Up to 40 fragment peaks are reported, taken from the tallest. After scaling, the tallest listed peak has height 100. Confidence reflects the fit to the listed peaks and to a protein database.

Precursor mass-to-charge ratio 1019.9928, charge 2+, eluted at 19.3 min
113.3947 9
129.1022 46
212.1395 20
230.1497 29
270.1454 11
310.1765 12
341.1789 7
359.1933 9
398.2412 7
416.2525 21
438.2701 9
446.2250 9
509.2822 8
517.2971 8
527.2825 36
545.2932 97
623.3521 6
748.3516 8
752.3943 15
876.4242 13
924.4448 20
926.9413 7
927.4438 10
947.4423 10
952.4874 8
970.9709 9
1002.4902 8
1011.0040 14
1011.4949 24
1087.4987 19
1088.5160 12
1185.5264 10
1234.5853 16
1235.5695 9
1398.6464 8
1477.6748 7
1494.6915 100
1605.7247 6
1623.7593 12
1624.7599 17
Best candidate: VSTKEPYFYGDENAKYK
P(correct): 99%
Modifications: none | Formula: C94H135N21O30 | Precursor error: +1.3 ppm | Explained intensity: 86% | Bonds covered: 11 of 16 | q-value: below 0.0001
Peak identities: 129.1022 -> y1-H2O+, 212.1395 -> int TK-H2O, 230.1497 -> int TK, 270.1454 -> b3-H2O+, 310.1765 -> y2+, 359.1933 -> int TKE, 398.2412 -> b4-H2O+, 416.2525 -> b4+, 438.2701 -> y3+, 446.2250 -> int STKE, 517.2971 -> a5+, 527.2825 -> b5-H2O+, 545.2932 -> b5+, 623.3521 -> y5+, 752.3943 -> y6+, 876.4242 -> y14++, 924.4448 -> y8+, 926.9413 -> y15++, 927.4438 -> y15++ iso1, 952.4874 -> b8+, 1011.0040 -> precursor-H2O++, 1011.4949 -> precursor-NH3++, 1087.4987 -> y9+, 1234.5853 -> y10+, 1477.6748 -> y12-NH3+, 1494.6915 -> y12+, 1605.7247 -> y13-H2O+, 1623.7593 -> y13+, 1624.7599 -> y13+ iso1

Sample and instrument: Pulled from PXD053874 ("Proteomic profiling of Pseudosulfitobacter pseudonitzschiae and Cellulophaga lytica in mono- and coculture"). The study's record names Cellulophaga lytica and Pseudosulfitobacter pseudonitzschiae. Conditions of this sample: material: cells from agar colonies; medium: RMAR agar (1.2% agar). Digestion: trypsin. These are HCD spectra acquired on Orbitrap Exploris 480.